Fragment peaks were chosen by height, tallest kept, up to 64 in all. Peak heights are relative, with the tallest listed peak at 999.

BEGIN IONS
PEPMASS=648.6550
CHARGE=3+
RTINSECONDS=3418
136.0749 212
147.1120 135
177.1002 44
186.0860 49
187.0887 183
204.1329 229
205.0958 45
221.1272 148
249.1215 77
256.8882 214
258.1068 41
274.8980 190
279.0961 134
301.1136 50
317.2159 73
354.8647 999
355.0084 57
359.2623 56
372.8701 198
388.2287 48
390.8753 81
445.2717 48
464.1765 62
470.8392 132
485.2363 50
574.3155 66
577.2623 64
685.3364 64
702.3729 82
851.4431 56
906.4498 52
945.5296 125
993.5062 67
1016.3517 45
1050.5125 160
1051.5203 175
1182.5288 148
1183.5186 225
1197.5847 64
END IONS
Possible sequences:
1. YDGQIAVFGSGFQEQLGK - 0.99
Modifications: none
Formula: C88H130N22O28
Mass error: +0.3 ppm
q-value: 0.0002
Fragment annotation: 136.0749 (Imm-Y) | 147.1120 (y1+) | 204.1329 (y2+) | 279.0961 (b2+) | 301.1136 (internal DGQ) | 317.2159 (y3+) | 445.2717 (y4+) | 464.1765 (b4+) | 574.3155 (y5+) | 577.2623 (b5+) | 702.3729 (y6+) | 1050.5125 (y10+) | 1051.5203 (y10+ M+1) | 1197.5847 (y11+)

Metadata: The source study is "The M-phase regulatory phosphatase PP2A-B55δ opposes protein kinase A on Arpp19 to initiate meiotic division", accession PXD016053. The sample was sourced from Xenopus laevis. The enzyme used for digestion was trypsin. Data were collected on Q Exactive Plus.